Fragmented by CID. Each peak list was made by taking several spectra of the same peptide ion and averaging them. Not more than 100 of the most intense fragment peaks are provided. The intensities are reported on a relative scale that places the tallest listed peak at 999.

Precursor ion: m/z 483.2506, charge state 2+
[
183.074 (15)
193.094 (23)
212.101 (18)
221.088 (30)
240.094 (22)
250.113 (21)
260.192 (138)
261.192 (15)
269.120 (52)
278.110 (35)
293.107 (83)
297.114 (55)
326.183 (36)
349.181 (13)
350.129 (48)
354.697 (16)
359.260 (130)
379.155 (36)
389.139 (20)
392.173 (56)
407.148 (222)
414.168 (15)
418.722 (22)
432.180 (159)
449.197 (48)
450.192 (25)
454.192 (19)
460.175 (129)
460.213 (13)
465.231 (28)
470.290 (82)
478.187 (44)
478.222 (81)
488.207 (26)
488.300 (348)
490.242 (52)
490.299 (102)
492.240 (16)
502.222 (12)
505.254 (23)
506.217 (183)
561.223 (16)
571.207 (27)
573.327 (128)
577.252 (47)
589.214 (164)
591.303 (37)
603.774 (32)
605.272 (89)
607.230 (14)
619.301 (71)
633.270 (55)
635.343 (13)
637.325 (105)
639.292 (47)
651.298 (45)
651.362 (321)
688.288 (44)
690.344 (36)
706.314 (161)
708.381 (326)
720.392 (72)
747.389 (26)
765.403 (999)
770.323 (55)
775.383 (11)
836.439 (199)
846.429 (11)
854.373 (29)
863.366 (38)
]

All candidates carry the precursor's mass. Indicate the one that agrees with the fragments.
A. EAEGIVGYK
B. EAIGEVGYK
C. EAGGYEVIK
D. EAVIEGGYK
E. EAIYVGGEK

C
Count the b and y ions that match: 3 for A, 3 for B, 12 for C, 3 for D and 4 for E.

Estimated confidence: confident
Assignments: y2 at 260.19; y3 at 359.26; y4 at 488.30; y5 at 651.36; y5 2+ at 326.18; y6 at 708.38; y6 2+ at 354.70; y7 at 765.40; y8 at 836.44; y8 2+ at 418.72; b5 at 478.19; b6 at 607.23; y4-H2O at 470.29; y7-H2O at 747.39; b2-H2O at 183.07; b3-H2O at 240.09; b4-H2O at 297.11; b5-H2O at 460.18; b6-H2O at 589.21; b7-H2O at 688.29; a5 at 450.19; GY-CO internal at 193.09; GY internal at 221.09; GGY internal at 278.11; YE internal at 293.11; GYE internal at 350.13; YEV internal at 392.17; GGYE internal at 407.15; GYEV internal at 449.20; YEVI internal at 505.25; y2 M+1 at 261.19